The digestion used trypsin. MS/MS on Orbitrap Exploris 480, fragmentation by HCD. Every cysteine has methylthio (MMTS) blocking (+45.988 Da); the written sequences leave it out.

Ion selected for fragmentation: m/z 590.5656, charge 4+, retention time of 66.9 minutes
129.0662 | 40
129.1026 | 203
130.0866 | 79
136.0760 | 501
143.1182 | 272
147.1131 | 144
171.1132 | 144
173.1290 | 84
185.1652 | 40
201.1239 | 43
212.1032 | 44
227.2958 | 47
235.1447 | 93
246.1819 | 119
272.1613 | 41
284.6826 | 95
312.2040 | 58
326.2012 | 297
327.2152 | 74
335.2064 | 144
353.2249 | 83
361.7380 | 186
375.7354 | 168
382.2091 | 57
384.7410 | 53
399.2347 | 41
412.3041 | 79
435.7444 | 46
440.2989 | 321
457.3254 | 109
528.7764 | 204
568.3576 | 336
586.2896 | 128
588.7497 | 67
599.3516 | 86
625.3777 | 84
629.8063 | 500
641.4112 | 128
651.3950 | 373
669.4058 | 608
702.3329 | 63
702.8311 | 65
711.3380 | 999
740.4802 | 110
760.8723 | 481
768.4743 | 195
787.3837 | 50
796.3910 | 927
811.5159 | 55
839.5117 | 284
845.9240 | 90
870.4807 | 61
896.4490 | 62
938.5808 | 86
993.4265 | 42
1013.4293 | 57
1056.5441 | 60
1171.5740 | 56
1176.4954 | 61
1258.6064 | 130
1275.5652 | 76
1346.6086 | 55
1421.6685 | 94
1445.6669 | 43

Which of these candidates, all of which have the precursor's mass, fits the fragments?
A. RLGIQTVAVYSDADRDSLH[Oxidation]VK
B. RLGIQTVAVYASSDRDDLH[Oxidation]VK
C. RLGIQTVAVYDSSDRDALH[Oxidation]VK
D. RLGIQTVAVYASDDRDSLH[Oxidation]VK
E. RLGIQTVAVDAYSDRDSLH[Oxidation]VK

Candidate A, RLGIQTVAVYSDADRDSLH[Oxidation]VK. The number of matched b and y ions is 28 for A, 21 for B, 23 for C, 24 for D and 22 for E.

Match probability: 90%
Assignments:
ion	m/z
y12++	711.3380
y14++	796.3910
b6	669.4058
Imm-Y	136.0760
y11++	629.8063
y13++	760.8723
b6-H2O	651.3950
b5	568.3576
b4	440.2989
b6-H2O++	326.2012
b8	839.5117
internal-LG-CO	143.1182
y9++	528.7764
y1-H2O	129.1026
b7	768.4743
b7-H2O++	375.7354
b6++	335.2064
internal-LG	171.1132
y1	147.1131
y11	1258.6064
y10++	586.2896
a6	641.4112
y2	246.1819
a7	740.4802
b5++	284.6826
y12	1421.6685
y15++	845.9240
y5	599.3516
b9	938.5808
internal-TV-CO	173.1290
a4	412.3041
y1-NH3	130.0866
b3	327.2152
y12-NH3++	702.8311
y12-H2O++	702.3329
y16++	896.4490
y7	870.4807
y9	1056.5441
y3-NH3	382.2091
y10	1171.5740
a8	811.5159
b7++	384.7410
y14-H2O++	787.3837
y7++	435.7444
internal-TV	201.1239
internal-TVA	272.1613
y3	399.2347